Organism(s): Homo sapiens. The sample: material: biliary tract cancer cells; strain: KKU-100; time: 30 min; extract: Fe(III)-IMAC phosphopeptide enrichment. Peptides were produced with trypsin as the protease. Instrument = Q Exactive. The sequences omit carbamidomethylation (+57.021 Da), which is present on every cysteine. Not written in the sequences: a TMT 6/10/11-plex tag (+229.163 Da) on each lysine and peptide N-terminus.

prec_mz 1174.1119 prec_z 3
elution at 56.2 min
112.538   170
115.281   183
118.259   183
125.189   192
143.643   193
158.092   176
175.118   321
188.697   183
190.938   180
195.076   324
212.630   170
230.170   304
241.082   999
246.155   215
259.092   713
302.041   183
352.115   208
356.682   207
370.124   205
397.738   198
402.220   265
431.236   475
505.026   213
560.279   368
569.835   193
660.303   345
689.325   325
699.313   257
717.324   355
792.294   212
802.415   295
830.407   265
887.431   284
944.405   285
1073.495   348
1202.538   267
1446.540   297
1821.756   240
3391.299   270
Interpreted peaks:
175.118: y1
246.155: y2
431.236: y5
560.279: y6
689.325: y7
402.220: b2
660.303: b4
717.324: b5
830.407: b6
887.431: b7
1073.495: b9
1202.538: b10
158.092: y1-17
944.405: y10-98
699.313: b5-18
802.415: a6
241.082: internal EE-18
259.092: internal EE
230.170: tag ion
ID: GDEEGLGGEEEEEEEEEEEDDS(+79.97)AEEGGAAR
Certainty: fairly confident
Formula: C131[13C]4H204N34[15N]O73P
Theoretical neutral mass: 3519.3169 Da
Bonds covered: 12 of 29
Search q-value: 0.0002
Protein: Lysine-specific demethylase 2A (KDM2A, Q9Y2K7)
Taxon: Homo sapiens
Order not shown by the fragments: G1-D2, G8-E9, E11-A23, G26-A28